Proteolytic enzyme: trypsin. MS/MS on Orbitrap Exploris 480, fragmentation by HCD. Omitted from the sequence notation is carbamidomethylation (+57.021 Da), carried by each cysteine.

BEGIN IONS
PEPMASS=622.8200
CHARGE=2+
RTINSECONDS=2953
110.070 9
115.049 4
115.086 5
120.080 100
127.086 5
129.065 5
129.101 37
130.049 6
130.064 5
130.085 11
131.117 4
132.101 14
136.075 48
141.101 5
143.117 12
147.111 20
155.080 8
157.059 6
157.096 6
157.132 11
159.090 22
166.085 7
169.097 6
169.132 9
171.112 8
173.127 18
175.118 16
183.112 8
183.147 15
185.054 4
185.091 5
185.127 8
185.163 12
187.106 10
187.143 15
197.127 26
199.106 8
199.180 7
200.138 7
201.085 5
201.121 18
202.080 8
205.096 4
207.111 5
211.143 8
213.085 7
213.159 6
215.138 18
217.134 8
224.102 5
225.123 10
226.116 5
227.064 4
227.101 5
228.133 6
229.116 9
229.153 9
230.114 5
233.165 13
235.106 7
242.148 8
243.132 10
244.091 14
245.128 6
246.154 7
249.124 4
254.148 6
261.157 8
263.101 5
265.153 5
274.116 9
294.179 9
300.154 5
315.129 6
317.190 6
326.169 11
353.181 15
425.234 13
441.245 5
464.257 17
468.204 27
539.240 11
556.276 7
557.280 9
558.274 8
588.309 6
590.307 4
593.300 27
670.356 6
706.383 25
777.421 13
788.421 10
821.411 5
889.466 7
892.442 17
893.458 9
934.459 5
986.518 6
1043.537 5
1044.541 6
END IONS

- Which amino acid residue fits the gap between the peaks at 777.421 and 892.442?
  Gap: 115.021 | Match: aspartate (D) | Residue mass: 115.027

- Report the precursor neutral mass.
  It comes to 1243.625 Da, via (m/z − 1.00728) × 2.

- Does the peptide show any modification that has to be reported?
  Yes, this peptide has cyclisation to pyroglutamate on the N-terminus.

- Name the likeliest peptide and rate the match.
  [-17.0265]-QIQDALEFAAR
Probability: 99%
Other possibilities: none close

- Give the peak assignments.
  - y1, 175.118
- y2, 246.154
- y3, 317.190
- y4, 464.257
- y5, 593.300
- y6, 706.383
- y7, 777.421
- y8, 892.442
- b2, 225.123
- b3, 353.181
- b4, 468.204
- b5, 539.240
- b2-H2O, 207.111
- a2, 197.127
- int(DAL), 300.154
- int(QDA), 315.129
- F immonium, 120.080

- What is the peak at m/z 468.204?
  That peak, m/z 468.204, is b4: the first 4 residues (QIQD), charge 1+.